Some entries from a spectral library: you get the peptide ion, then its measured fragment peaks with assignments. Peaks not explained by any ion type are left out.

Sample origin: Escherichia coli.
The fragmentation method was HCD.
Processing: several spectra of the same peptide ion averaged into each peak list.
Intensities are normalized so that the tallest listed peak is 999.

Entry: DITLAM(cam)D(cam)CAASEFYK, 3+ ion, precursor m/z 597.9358
120.081  262 imm(F)
129.103  158 y1-H2O
130.087  95 y1-NH3
136.076  209 imm(Y)
147.113  154 y1
201.124  999 a2
229.118  124 b2
310.176  128 y2
364.151  29 internal SEF
457.247  64 y3
458.243  30 y3 iso1
586.286  27 y4
673.318  57 y5
744.356  63 y6
782.355  99 y13^2
815.401  69 y7
1090.451  53 y9
Certainty: almost certain, 98%

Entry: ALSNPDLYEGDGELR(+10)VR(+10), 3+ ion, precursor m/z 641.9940
102.055  104 imm(E)
136.075  999 imm(Y)
157.133  496 a2
185.127  504 b2
282.197  71 y4^2
326.170  158 internal PDL
375.229  352 y6^2
461.256  96 y8^2
525.776  88 y9^2
563.387  78 y4
607.306  115 y10^2
663.848  249 y11^2
721.360  81 y12^2
749.450  158 y6
769.887  150 y13^2
1032.525  106 y9-H2O
1195.582  67 y10-H2O
Certainty: almost certain, 99%